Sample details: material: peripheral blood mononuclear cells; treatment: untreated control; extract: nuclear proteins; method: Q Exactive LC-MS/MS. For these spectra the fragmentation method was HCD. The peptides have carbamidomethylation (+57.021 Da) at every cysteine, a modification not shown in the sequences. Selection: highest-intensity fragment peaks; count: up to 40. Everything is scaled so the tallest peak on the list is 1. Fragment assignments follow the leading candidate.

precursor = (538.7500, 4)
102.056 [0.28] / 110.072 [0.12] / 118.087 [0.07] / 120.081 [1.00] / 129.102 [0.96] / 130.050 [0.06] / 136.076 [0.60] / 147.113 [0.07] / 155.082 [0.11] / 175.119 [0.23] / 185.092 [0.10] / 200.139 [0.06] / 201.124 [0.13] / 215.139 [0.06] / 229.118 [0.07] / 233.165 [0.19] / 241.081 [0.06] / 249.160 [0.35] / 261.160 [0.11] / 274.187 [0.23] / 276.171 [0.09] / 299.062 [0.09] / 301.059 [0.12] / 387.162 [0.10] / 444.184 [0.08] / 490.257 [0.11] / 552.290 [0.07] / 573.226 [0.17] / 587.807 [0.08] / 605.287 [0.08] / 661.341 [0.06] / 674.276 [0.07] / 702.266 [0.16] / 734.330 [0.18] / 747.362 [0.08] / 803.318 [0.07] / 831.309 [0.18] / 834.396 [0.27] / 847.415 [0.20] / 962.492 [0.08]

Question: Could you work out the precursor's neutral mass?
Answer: 2150.971 Da; that is (m/z − 1.00728) times 4.

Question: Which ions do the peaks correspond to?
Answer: 175.119 y1 +R; 274.187 y2 +V; 490.257 y4 +SE; 605.287 y5 +D; 734.330 y6 +E; 847.415 y7 +L; 552.290 y10^2 +GAK; 587.807 y11^2 +A; 661.341 y12^2 +F; 387.162 b3 +RDD; 444.184 b4 +G; 573.226 b5 +E; 702.266 b6 +E; 831.309 b7 +E; 674.276 a6; 803.318 a7; 200.139 internal AK; 201.124 internal EV-CO; 229.118 internal EV; 102.056 imm E; 120.081 imm F

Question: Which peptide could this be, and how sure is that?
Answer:
1. RDDGEEEFAGAKLEDSEVR 99%